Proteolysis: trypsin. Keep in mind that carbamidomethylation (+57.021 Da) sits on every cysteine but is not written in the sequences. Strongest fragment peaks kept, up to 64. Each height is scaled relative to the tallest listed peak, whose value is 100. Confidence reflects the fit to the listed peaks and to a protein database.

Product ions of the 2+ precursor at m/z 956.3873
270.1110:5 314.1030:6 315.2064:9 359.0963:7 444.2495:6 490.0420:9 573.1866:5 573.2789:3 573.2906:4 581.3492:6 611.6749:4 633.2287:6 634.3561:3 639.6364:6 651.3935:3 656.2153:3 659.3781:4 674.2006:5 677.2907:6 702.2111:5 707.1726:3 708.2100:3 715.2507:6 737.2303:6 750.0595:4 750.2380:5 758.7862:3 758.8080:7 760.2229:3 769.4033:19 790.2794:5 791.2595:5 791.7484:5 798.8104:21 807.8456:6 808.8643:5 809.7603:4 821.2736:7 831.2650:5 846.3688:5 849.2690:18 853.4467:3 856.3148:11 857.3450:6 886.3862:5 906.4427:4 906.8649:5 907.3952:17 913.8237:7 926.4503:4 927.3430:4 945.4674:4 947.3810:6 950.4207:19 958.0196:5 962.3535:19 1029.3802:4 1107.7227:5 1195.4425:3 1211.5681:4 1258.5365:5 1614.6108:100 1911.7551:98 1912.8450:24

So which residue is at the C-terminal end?
Lysine (K).

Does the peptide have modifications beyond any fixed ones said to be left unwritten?
Yes. The peptide carries the following: phosphorylation on Y4 and phosphorylation on T8.

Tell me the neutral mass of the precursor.
Neutral mass = 2 × (m/z − 1.00728) = 1910.760 Da.

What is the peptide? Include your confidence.
AEEY[Phospho]EFLT[Phospho]PVEEAPK - 99%

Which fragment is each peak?
y3 (315.2064), y4 (444.2495), y5 (573.2906), internal-Y[Phospho]EFL (633.2287), b5 (702.2111), y7 (769.4033), a6 (821.2736), b6-H2O (831.2650), b6 (849.2690), precursor-H3PO4(2+) (907.3952), precursor-H2O(2+) (947.3810), y8 (950.4207), b7 (962.3535)